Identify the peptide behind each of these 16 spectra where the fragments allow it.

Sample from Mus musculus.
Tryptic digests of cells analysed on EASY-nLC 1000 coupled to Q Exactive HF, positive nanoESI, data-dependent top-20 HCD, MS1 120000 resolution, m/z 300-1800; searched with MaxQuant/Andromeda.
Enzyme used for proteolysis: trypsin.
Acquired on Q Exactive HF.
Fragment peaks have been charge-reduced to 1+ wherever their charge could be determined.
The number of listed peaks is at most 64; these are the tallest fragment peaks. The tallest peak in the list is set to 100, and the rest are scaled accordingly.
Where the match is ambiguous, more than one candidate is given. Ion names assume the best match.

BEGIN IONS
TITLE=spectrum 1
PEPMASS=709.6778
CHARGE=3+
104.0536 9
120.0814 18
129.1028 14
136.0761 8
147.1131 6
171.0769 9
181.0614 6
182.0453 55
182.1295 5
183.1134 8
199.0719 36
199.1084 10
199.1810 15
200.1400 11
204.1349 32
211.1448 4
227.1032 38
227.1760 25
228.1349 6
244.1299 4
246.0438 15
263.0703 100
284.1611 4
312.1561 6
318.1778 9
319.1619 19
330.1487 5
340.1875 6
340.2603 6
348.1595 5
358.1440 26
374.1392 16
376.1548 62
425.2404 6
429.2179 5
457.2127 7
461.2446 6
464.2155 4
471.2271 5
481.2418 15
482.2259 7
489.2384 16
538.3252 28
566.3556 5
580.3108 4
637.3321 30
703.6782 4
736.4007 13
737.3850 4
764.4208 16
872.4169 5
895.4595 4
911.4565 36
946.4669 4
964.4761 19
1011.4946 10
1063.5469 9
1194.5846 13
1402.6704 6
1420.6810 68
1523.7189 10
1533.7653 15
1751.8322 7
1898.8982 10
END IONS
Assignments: 147.11: y1, 204.13: y2, 319.16: y3, 129.10: y1-H2O, 312.16: b3-H2O, 703.68: precursor-H2O^3
Interpretation: TIDEGDADEVTKQRIHDGK (very low, 15%); else QVFDLSQEGPKDALEMYR via the M+1 peak (very low, 10%); else none of these (medium, 75%)
The evidence is split between these peptides.

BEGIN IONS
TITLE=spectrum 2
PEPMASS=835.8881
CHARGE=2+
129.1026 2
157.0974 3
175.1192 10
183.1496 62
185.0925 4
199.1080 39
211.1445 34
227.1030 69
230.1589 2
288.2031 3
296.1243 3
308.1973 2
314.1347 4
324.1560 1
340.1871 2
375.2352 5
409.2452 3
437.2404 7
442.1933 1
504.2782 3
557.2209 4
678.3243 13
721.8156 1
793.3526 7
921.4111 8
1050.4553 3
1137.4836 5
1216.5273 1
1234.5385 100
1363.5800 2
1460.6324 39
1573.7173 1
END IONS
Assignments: 175.12: y1, 288.20: y2, 375.24: y3, 504.28: y4, 678.32: y5, 793.35: y6, 921.41: y7, 1050.46: y8, 1137.48: y9, 1234.54: y10, 1363.58: y11, 1460.63: y12, 1573.72: y13, 211.14: b2, 308.20: b3, 437.24: b4, 1216.53: y10-H2O, 721.82: y12-H2O^2, 183.15: a2, 409.25: a4, 157.10: int PS-CO, 185.09: int PS, 199.11: int PE-CO, 227.10: int PE, 296.12: int EPS-H2O, 314.13: int EPS, 324.16: int PEP, 340.19: int LPE, 442.19: int PSEQ, 557.22: int PSEQD
Interpretation: PLPEPSEQDC(pam)ESLR (fairly high, 90%)
Protein's organism: Mus musculus

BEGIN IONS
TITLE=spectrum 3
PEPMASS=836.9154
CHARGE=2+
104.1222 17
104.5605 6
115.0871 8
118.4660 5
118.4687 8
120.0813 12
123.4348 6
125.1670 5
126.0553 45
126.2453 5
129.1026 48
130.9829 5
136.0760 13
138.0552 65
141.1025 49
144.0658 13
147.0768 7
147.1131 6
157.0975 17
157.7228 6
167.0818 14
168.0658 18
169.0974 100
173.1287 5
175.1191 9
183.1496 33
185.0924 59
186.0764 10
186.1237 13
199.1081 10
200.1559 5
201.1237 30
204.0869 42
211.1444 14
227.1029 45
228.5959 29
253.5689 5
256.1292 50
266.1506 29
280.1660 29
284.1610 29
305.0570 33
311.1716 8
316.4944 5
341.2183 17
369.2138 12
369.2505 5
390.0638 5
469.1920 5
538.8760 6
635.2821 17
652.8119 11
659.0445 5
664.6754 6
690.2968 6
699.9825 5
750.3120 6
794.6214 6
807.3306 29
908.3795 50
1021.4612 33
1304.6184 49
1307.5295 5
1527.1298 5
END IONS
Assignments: 147.11: y1, 635.28: y5, 750.31: y6, 807.33: y7, 908.38: y8, 1021.46: y9, 1304.62: y12, 652.81: y12^2, 201.12: b2, 369.21: b4, 129.10: y1-H2O, 280.17: b3-H2O, 173.13: a2, 341.22: a4, 256.13: int SPA, 266.15: int PAP, 284.16: int PSV
Interpretation: LSPAPSVLTGDGC(cam)E(me)QK (fairly high, 85%); else none of these (very low, 15%)
Protein's organism: Mus musculus

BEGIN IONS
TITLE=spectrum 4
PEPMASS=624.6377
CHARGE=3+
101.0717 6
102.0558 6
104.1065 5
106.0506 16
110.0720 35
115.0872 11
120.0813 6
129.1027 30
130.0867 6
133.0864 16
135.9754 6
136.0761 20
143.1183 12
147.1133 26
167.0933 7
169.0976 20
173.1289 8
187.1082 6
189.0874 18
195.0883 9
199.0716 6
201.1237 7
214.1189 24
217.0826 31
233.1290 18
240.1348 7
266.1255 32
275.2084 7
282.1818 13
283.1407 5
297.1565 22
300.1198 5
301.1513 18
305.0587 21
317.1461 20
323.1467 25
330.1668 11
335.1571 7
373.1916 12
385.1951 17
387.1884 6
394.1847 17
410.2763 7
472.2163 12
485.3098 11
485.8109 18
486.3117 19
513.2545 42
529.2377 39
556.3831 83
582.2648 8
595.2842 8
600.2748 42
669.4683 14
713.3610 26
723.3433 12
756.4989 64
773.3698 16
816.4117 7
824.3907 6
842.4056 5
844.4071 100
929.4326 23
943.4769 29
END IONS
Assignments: 106.05: y1, 335.16: y3, 472.22: y4, 529.24: y5, 600.27: y6, 713.36: y7, 842.41: y8, 929.43: y9, 385.20: b3, 513.25: b4, 773.37: b6, 387.19: b6^2, 844.41: b7, 943.48: b8, 189.09: y2-H2O, 317.15: y3-H2O, 582.26: y6-H2O, 824.39: y8-H2O, 816.41: a7, 167.09: int GH-CO, 169.10: int VS-H2O, 187.11: int VS, 195.09: int GH, 199.07: int SE-H2O, 217.08: int SE, 266.13: int HQ, 323.15: int GHQ, 330.17: int SEL, 394.18: int AGHQ, 101.07: Q immonium, 102.06: E immonium, 110.07: H immonium, 136.08: Y immonium
Interpretation: NNRQPYAVSELAGHQTS (high, 99%)
Protein's organism: Mus musculus
Cleavage: one end was not made by the enzyme

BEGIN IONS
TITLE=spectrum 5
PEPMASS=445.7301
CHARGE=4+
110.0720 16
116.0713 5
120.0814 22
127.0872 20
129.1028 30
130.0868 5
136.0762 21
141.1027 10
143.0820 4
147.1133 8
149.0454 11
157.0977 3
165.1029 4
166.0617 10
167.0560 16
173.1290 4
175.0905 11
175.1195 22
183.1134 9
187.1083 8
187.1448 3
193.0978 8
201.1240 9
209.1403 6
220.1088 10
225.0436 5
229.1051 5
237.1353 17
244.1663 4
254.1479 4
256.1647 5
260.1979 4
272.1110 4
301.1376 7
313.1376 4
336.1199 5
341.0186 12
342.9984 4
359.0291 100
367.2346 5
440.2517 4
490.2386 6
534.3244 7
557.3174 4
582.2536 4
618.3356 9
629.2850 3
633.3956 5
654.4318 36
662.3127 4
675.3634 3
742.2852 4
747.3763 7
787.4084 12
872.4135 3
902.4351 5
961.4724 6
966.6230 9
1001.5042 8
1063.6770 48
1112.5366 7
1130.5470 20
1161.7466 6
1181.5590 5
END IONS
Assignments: no assignments
Interpretation: not identified

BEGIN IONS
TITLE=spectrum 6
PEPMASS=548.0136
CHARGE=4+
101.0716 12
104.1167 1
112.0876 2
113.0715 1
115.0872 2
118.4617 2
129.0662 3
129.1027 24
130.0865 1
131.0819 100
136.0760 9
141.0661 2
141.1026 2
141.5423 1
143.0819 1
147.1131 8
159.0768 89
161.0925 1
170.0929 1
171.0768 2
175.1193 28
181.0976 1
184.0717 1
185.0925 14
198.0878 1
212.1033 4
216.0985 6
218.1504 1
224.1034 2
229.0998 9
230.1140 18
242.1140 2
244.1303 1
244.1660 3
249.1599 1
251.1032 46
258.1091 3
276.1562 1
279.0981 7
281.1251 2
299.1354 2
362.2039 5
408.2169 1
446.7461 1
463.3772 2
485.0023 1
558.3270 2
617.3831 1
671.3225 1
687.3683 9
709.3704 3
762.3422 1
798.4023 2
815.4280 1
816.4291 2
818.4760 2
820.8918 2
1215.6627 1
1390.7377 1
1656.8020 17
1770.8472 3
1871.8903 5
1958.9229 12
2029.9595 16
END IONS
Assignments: 175.12: y1, 1656.80: y15, 1770.85: y16, 1871.89: y17, 1958.92: y18, 2029.96: y19, 159.08: b2, 230.11: b3, 141.07: b2-H2O, 212.10: b3-H2O, 299.14: b4-H2O, 131.08: a2, 115.09: int AA-CO, 129.07: int GA, 143.08: int AA, 198.09: int TN-H2O, 216.10: int TN, 101.07: Q immonium, 112.09: R-NH3 immonium
Interpretation: SAASTNPDRVQGAGGQNMRDR via the M+1 peak (fairly high, 90%)
Protein's organism: Mus musculus

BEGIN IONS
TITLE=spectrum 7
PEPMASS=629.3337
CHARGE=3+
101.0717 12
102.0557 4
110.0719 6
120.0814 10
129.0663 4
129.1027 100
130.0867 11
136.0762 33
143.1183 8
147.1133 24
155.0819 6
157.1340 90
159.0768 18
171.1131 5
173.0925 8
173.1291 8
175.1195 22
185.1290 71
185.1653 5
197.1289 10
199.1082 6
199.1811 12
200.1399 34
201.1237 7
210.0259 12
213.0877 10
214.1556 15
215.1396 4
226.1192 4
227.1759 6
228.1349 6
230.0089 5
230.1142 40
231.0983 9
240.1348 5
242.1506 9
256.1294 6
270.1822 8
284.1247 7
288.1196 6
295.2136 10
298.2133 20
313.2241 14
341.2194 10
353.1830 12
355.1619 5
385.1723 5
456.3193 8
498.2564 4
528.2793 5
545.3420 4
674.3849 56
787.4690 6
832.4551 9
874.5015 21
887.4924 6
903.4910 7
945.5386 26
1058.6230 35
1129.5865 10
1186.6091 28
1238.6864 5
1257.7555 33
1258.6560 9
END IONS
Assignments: 147.11: y1, 674.38: y7, 832.46: y9, 903.49: y10, 1186.61: y12, 185.13: b2, 298.21: b3, 129.10: y1-H2O, 130.09: y1-NH3, 157.13: a2, 226.12: int APG, 230.11: int ASA, 256.13: int SAP, 355.16: int PE(cam)A, 385.17: int TPE(cam), 528.28: int PGTSGK, 102.06: E immonium
Interpretation: ALLATETPE(cam)ASAPGTSGKK (very low, 30%); else ALLATE(cam)TPEASAPGTSGKK (very low, 10%); else none of these (low, 60%)
The fragments leave the site open.

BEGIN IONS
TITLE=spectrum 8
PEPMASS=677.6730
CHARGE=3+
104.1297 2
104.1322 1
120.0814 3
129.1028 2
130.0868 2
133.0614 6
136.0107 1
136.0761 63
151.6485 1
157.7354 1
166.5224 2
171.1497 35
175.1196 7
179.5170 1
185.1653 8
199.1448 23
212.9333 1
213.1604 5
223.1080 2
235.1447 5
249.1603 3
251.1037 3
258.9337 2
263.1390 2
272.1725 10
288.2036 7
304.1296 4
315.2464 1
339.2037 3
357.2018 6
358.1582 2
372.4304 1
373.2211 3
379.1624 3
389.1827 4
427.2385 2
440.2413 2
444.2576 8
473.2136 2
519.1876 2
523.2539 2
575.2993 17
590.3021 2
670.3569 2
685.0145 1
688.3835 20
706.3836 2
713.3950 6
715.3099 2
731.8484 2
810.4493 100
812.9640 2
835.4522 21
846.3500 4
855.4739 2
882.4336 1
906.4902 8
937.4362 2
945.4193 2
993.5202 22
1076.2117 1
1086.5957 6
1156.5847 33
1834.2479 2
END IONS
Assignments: 175.12: y1, 288.20: y2, 713.40: y6, 357.20: y6^2, 810.45: y7, 1086.60: y9, 519.19: b4, 715.31: b6, 846.35: b7, 945.42: b8, 235.14: int VY-CO, 263.14: int VY, 427.24: int PVMV, 523.25: int PPQAE, 590.30: int PVMVY, 136.08: Y immonium
Interpretation: E(me)C(cam)SQPVMVYIPPQAELR (fairly high, 85%); else none of these (very low, 15%)
Protein's organism: Mus musculus

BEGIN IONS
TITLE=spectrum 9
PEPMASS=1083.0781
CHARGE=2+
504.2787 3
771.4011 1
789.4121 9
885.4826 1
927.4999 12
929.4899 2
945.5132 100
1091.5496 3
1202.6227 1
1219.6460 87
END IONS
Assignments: no assignments
Interpretation: no reliable match

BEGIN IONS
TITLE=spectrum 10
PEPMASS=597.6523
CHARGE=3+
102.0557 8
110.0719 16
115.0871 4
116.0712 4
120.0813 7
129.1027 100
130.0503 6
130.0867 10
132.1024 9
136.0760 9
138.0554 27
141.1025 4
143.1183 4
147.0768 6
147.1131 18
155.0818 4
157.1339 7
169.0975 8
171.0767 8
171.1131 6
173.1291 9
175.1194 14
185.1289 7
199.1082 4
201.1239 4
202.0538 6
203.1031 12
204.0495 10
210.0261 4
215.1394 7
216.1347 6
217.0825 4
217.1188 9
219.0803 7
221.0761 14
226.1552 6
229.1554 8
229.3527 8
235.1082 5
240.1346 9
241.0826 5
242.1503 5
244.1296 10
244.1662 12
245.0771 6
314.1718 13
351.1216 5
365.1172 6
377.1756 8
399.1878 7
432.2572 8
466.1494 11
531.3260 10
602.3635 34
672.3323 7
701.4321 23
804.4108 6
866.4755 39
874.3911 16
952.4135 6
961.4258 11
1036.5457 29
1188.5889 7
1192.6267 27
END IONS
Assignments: 175.12: y1, 432.26: y4, 531.33: y5, 602.36: y6, 701.43: y7, 185.13: b2, 672.33: b6, 874.39: b8, 961.43: b9, 1188.59: b11, 157.13: a2, 102.06: E immonium
Interpretation: ALRSEDSDSKVAVASVR via the M+1 peak (high, 99%)
Protein's organism: Mus musculus

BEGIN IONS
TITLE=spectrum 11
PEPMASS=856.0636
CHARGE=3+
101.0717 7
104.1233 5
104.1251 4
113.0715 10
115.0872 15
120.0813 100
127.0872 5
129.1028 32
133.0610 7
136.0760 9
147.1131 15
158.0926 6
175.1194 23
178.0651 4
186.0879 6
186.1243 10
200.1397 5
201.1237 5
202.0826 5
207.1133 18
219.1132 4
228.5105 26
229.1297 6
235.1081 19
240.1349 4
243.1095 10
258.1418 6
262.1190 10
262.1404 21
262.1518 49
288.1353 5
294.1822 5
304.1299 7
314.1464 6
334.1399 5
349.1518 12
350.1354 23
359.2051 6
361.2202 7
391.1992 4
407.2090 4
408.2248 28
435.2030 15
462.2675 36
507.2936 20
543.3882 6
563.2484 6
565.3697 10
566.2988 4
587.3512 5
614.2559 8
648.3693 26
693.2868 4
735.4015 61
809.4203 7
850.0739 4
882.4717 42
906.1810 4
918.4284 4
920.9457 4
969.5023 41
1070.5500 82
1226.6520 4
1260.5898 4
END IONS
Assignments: 175.12: y1, 262.15: y2, 361.22: y3, 462.27: y4, 648.37: y6, 735.40: y7, 882.47: y8, 969.50: y9, 1070.55: y10, 1226.65: y11, 262.12: b3, 349.15: b4, 158.09: y1-NH3, 920.95: y19-NH3^2, 201.12: int VT, 202.08: int SGG, 207.11: int FS-CO, 235.11: int FS, 101.07: Q immonium, 120.08: F immonium
Interpretation: GGFSSN(deam)SASGGSGSQARTSFSSVTVSR (medium, 75%); else GGFSSNSASGGSGSQ(deam)ARTSFSSVTVSR (very low, 15%)

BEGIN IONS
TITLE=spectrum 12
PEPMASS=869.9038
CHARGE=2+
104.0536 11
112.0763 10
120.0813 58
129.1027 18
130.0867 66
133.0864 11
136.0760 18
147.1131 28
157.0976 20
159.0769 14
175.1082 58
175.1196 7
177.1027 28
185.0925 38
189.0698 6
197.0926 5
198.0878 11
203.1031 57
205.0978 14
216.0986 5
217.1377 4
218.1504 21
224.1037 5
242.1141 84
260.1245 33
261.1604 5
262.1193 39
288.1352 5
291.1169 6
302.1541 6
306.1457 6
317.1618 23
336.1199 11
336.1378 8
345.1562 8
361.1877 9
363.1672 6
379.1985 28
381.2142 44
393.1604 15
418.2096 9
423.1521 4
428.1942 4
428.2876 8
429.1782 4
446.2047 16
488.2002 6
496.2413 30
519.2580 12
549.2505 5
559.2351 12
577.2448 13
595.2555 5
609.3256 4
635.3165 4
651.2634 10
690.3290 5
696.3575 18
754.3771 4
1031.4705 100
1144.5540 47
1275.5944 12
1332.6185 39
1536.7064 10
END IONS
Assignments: 147.11: y1, 218.15: y2, 381.21: y3, 496.24: y4, 609.33: y5, 696.36: y6, 1031.47: y8, 1144.55: y9, 1275.59: y10, 1332.62: y11, 1536.71: y13, 203.10: b2, 260.12: b3, 595.26: b6, 129.10: y1-H2O, 130.09: y1-NH3, 185.09: b2-H2O, 242.11: b3-H2O, 446.20: b5-H2O, 577.24: b6-H2O, 690.33: b7-H2O, 175.11: a2, 159.08: int TG, 177.10: int GF-CO, 189.07: int GM, 205.10: int GF, 262.12: int GFG, 288.14: int TGF-H2O, 302.15: int GMI, 306.15: int TGF, 336.12: int YD(cam), 336.14: int FGM, 363.17: int TGFG, 393.16: int GFGM, 423.15: int YD(cam)S, 488.20: int D(cam)SLD, 104.05: M immonium, 120.08: F immonium, 136.08: Y immonium
Interpretation: TTGFGMIYD(cam)SLDYAK (medium, 75%); else none of these (very low, 25%)

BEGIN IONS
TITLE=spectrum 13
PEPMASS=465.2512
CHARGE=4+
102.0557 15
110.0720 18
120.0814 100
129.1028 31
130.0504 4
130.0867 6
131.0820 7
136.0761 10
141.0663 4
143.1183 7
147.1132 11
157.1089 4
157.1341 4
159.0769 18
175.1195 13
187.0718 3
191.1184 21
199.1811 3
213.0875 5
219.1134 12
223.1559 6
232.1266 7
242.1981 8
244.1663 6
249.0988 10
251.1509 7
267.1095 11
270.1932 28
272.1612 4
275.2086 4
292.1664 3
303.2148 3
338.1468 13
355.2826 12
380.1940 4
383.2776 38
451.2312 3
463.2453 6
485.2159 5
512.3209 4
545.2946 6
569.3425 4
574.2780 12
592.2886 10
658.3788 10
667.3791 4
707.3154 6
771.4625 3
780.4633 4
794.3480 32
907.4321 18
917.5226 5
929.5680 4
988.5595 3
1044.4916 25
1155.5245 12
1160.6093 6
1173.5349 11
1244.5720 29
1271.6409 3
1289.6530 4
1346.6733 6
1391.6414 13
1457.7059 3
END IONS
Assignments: 147.11: y1, 275.21: y2, 667.38: y5, 780.46: y6, 917.52: y7, 988.56: y8, 1160.61: y9, 1289.65: y10, 1346.67: y11, 270.19: b2, 383.28: b3, 512.32: b4, 569.34: b5, 129.10: y1-H2O, 130.09: y1-NH3, 1271.64: y10-H2O, 1457.71: y12-H2O, 242.20: a2, 355.28: a3, 102.06: E immonium, 110.07: H immonium, 136.08: Y immonium
Interpretation: RLLEGED(cam)AHLTQYKK (medium, 65%); else RLLEGE(cam)DAHLTQYKK (very low, 10%); else none of these (very low, 25%)
The fragments leave the site open.

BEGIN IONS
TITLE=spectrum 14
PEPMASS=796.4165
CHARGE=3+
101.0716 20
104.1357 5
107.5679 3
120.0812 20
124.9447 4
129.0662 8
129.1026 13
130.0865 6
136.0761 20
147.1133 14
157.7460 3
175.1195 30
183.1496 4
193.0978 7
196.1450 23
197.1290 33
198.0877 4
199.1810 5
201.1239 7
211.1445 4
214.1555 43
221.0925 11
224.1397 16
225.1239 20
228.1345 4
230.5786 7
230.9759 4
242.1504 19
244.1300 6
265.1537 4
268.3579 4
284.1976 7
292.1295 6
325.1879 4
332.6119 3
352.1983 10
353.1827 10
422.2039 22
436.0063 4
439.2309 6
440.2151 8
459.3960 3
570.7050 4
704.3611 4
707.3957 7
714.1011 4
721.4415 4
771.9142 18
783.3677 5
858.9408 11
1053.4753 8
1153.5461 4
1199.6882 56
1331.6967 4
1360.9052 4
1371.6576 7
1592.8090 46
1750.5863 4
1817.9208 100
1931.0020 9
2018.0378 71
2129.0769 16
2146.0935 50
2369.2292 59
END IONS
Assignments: 175.12: y1, 1199.69: y11, 707.40: y13^2, 771.91: y14^2, 858.94: y15^2, 1817.92: y16, 1931.00: y17, 2018.04: y18, 2146.09: y19, 242.15: b2, 2129.08: y19-NH3, 224.14: b2-H2O, 225.12: b2-NH3, 352.20: b3-H2O, 353.18: b3-NH3, 439.23: b4-H2O, 440.22: b4-NH3, 101.07: a1, 214.16: a2, 201.12: int SL
Interpretation: QIQSLTC(pam)EVDGLRGTNEALLR (low, 40%); else none of these (low, 60%)

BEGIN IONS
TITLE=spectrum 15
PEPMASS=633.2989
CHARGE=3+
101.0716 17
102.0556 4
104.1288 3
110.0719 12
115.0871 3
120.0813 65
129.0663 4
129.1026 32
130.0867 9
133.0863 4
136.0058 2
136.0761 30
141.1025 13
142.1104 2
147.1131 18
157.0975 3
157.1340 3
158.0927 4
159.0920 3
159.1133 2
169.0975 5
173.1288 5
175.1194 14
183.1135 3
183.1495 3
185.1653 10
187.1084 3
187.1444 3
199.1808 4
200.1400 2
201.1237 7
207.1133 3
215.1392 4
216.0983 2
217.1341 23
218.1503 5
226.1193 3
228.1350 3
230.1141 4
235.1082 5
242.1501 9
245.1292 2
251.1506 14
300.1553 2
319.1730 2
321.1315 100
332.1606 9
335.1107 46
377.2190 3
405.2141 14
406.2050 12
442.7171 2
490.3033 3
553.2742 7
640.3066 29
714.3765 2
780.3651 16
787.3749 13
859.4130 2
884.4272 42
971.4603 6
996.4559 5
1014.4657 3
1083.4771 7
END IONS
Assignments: 175.12: y1, 319.17: y3, 406.21: y4, 553.27: y5, 640.31: y6, 787.37: y7, 884.43: y8, 442.72: y8^2, 971.46: y9, 251.15: b2, 780.37: b6, 1014.47: b8, 158.09: y1-NH3, 996.46: b8-H2O, 332.16: int FSP, 101.07: Q immonium, 110.07: H immonium, 120.08: F immonium
Interpretation: LHTQD(cam)QFSPFSFSSGR (medium, 65%); else none of these (very low, 35%)

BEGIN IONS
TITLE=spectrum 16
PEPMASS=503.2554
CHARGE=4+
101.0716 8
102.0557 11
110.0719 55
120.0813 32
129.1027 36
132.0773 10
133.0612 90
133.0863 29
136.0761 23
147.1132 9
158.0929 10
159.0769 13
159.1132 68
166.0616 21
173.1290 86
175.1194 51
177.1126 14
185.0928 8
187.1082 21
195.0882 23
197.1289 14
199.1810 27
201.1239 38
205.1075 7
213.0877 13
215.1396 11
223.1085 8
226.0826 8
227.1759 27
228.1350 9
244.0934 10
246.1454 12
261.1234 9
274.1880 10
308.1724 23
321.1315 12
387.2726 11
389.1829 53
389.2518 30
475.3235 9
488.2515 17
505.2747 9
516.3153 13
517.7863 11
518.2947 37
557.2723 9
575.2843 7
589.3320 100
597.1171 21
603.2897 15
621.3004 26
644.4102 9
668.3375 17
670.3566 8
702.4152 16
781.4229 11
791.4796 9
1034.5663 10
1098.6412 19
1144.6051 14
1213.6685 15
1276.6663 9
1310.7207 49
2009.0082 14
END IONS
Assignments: 175.12: y1, 389.25: y3, 518.29: y4, 589.33: y5, 702.42: y6, 166.06: b1, 158.09: y1-NH3, 195.09: a2, 102.06: E immonium, 110.07: H immonium
Interpretation: (fo)-HGDNLRDTKNEIAELTR (very low, 15%); else HGDNLRDT(fo)KNEIAELTR (very low, 10%); else HGDNLRDTK(fo)NEIAELTR (very low, 5%); else none of these (medium, 70%)
The fragments leave the site open.